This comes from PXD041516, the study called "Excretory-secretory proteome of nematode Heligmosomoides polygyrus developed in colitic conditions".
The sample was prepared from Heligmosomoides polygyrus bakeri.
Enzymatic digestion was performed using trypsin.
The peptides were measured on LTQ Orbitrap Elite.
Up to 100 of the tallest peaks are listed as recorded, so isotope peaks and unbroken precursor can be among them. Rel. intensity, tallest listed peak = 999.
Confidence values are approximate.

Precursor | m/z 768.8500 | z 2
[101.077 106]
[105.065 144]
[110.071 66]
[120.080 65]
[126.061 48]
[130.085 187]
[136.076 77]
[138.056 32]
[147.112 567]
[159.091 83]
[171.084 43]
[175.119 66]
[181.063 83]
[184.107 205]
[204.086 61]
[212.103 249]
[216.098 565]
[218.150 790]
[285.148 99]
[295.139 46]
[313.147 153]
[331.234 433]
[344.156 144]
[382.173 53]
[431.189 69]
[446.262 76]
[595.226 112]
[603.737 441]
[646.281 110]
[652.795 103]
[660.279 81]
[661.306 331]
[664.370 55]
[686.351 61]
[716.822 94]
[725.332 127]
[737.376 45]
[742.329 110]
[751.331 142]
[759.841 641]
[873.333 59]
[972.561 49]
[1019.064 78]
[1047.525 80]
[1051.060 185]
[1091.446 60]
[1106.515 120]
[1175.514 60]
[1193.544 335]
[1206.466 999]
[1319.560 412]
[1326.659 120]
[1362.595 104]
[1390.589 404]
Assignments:
- y1 +K, 147.112
- y2 +A, 218.150
- y3 +I, 331.234
- y4 +D, 446.262
- y6 +AF, 664.370
- y9 +YQE[Cation:Na], 1106.515
- y10 +S, 1193.544
- y11^2 +Q, 661.306
- y12^2 +Q, 725.332
- b2 +SQ, 216.098
- b3 +Q, 344.156
- b4 +S, 431.189
- b7 +YQE[Cation:Na], 873.333
- b9 +AF, 1091.446
- b10 +D, 1206.466
- b11 +I, 1319.560
- b12 +A, 1390.589
- y1-NH3, 130.085
- y11-NH3^2, 652.795
- y12-NH3^2, 716.822
- a12, 1362.595
- p-H2O^2, 759.841
- F immonium, 120.080
- Y immonium, 136.076
Assignment: SQQSYQEAFDIAK plus a sodium ion in place of a proton (+21.982 Da), site not determined (probable)
Source protein: 14_3_3 domain-containing protein (HPBE_LOCUS13761, A0A183FYM3) | Species: Heligmosomoides polygyrus | Measured neutral mass: 1535.685 Da